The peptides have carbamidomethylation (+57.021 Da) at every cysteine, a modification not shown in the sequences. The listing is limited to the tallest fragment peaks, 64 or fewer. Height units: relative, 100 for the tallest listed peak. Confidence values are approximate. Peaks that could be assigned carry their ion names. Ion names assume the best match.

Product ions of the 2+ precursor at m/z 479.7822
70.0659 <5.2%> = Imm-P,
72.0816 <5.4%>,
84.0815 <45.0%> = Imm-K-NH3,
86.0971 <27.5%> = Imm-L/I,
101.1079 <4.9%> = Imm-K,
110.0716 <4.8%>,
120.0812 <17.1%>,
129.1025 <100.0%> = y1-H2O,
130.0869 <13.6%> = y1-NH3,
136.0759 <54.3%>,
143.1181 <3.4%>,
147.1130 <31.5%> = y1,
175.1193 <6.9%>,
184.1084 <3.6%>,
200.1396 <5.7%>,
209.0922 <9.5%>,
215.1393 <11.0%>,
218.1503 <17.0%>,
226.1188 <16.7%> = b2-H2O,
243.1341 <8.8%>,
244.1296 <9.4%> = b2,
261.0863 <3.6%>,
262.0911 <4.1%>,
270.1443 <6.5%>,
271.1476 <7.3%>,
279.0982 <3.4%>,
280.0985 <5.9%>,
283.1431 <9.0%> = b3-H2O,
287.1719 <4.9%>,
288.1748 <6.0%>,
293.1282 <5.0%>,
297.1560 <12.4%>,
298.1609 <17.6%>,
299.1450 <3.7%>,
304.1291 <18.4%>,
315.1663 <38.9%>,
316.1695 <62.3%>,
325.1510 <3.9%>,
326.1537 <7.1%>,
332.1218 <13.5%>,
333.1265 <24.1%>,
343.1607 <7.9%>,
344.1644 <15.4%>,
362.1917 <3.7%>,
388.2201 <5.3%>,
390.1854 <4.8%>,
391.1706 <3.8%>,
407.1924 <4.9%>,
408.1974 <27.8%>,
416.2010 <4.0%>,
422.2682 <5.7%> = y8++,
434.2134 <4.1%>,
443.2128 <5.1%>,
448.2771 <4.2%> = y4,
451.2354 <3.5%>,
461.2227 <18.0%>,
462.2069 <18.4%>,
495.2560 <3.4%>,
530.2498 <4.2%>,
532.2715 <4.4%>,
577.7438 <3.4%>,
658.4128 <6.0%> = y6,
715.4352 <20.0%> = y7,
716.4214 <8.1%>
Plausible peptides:
1. DKGPLSTLK: very strong, 99%
PTMs: none; Molecular formula: C42H75N11O14; Intensity explained: 35%; Protein: Plastid lipid-associated protein/fibrillin conserved domain-containing protein (Esi_0033_0059, D7FXJ9); Residues: 231-239; Species: Ectocarpus siliculosus; Neutral mass: 957.550 Da; Order not shown by the fragments: P4-L5, S6-L8

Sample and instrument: Organism: Ectocarpus siliculosus. Experimental condition: strain: Ec32; material: histones from isolated nuclei; extract: acid-extracted histones, SDS-PAGE gel band, protease digest. Proteolytic enzyme: trypsin. Acquisition: HCD on Q Exactive HF-X.